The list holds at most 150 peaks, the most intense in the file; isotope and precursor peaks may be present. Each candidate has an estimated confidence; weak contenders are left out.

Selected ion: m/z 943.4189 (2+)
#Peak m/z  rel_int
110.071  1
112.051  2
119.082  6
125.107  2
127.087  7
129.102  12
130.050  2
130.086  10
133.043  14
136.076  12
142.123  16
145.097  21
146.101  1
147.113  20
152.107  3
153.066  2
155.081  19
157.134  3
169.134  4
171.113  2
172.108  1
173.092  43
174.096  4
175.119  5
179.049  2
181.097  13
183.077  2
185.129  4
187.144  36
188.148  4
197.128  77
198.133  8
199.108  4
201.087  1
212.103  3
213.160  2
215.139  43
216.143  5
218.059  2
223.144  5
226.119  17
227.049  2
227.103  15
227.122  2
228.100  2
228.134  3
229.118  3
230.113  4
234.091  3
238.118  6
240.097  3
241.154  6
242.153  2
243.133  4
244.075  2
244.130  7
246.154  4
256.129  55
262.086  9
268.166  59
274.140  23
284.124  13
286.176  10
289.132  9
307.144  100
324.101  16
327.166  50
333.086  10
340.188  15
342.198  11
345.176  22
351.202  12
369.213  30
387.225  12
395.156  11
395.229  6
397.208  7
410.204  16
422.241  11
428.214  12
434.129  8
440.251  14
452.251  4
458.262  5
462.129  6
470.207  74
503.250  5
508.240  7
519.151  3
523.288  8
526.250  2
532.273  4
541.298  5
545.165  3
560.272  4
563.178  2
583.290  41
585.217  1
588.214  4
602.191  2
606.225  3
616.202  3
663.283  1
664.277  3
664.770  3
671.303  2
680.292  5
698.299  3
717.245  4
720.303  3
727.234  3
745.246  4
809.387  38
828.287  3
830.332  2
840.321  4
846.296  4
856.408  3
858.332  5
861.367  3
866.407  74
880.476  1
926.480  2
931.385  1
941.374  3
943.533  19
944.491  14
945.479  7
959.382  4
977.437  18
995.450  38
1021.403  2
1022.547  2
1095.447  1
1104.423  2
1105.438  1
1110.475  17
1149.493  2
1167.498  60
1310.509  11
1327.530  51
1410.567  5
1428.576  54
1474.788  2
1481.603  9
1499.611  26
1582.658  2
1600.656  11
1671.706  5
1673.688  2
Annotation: 127.087 int. GP-CO, 129.102 y1-H2O, 130.086 y1-NH3, 133.043 C(cam) immonium, 136.076 Y immonium, 145.097 int. TA-CO, 146.101 int. TA-CO M+1, 147.113 y1, 155.081 int. GP, 173.092 int. TA, 174.096 int. TA M+1, 187.144 a2, 188.148 a2 M+1, 197.128 b2-H2O, 198.133 b2-H2O M+1, 199.108 int. PE-CO, 215.139 b2, 216.143 b2 M+1, 218.059 int. C(+57.02)G, 226.119 int. ATA-H2O, 227.103 int. PE, 227.122 int. ATA-H2O M+1, 234.091 int. TC(+57.02)-CO, 243.133 int. EL, 244.075 int. TC(+57.02)-H2O, 244.130 int. ATA, 256.129 int. TAT-H2O, 262.086 int. TC(+57.02), 268.166 b3-H2O, 274.140 int. TAT, 284.124 int. EGP, 286.176 b3, 289.132 y2-H2O, 307.144 y2, 324.101 int. YC(+57.02), 333.086 int. C(+57.02)GD, 340.188 int. PEL, 345.176 int. TATA, 369.213 b4-H2O, 387.225 b4, 397.208 int. GPEL, 440.251 b5-H2O, 458.262 b5, 462.129 int. C(+57.02)GDE, 470.207 y3, 503.250 int. PELY, 541.298 b6-H2O, 583.290 y4, 663.283 int. PELYC(+57.02), 809.387 y6, 866.407 y7, 977.437 y8-H2O, 995.450 y8, 1110.475 y9, 1149.493 y10-H2O, 1167.498 y10, 1310.509 y11-NH3, 1327.530 y11, 1410.567 y12-H2O, 1428.576 y12, 1481.603 y13-H2O, 1499.611 y13, 1582.658 y14-H2O, 1600.656 y14, 1671.706 y15
What it could be:
- ITATATC(+57.02)GDEGPELYC(+57.02)K	99%
Modified residues: carbamidomethylation on C7 and carbamidomethylation on C16
Molecular formula: C78H124N20O30S2
Theoretical neutral mass: 1884.8234 Da
Intensity explained: 76%
Species: Spodoptera frugiperda
Residues whose order the peaks leave open: I1-T2, P12-E13

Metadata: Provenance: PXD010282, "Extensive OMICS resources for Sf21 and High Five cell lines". The study's record names Spodoptera frugiperda and Trichoplusia ni. Sample details: strain: Sf21; material: cells; extract: tryptic peptides, high pH reversed-phase prefractionated; method: MaxQuant Andromeda peak list, HCD FTMS. The protease used was trypsin. The software merged each recognised isotope cluster into one peak at charge 1.